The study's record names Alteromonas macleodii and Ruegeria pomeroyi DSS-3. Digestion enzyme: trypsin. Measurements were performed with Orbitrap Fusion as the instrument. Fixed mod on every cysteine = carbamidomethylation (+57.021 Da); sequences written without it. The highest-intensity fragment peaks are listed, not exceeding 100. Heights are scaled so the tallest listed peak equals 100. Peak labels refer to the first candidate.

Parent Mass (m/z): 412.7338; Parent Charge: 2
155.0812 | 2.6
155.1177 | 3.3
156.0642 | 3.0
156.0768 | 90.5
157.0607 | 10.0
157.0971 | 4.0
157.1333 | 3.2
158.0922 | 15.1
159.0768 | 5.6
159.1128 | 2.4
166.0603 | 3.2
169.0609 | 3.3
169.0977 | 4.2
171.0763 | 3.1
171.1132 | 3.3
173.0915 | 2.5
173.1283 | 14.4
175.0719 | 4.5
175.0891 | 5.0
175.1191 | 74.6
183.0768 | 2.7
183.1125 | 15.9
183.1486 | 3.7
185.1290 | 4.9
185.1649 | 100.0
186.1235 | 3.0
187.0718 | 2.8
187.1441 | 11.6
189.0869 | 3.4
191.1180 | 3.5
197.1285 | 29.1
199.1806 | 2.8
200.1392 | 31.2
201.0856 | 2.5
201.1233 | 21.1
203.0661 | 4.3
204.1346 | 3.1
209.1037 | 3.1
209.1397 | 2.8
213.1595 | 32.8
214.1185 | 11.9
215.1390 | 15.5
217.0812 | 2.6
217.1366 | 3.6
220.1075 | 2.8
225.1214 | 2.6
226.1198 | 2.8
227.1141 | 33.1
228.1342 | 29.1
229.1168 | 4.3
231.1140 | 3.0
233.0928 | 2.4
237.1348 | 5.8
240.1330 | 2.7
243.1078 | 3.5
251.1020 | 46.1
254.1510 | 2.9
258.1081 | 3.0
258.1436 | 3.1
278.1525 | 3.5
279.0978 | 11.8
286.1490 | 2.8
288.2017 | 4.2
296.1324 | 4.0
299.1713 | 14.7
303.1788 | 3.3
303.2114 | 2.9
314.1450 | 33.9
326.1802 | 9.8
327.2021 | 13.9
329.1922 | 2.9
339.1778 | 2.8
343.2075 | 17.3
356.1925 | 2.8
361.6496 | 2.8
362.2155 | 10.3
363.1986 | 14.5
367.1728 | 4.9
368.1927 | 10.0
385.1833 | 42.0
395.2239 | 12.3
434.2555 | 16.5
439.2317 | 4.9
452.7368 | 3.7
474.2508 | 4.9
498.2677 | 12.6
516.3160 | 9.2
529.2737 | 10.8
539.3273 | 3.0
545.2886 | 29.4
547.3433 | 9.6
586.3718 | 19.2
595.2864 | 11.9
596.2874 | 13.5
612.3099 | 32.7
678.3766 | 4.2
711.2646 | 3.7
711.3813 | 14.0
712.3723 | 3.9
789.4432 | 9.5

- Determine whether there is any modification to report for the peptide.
  The answer is no.

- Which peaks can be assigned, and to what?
  185.16 is a2, 156.08 is y1, 385.18 is y4, 314.15 is y3, 227.11 is y2, 213.16 is b2, 612.31 is y6, 299.17 is int NIA, 711.38 is y7, 327.20 is b3, 498.27 is y5, 595.29 is y6-NH3, 367.17 is y4-H2O, 296.13 is y3-H2O, 209.10 is y2-H2O, 356.19 is y7^2

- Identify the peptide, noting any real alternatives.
  IVNIASAH, probability 99%

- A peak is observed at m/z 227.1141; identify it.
  That's y2 at m/z 227.1141, in other words the last 2 residues (AH), charge 1+.

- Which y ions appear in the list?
  y1, y2, y3, y4, y5, y6 and y7.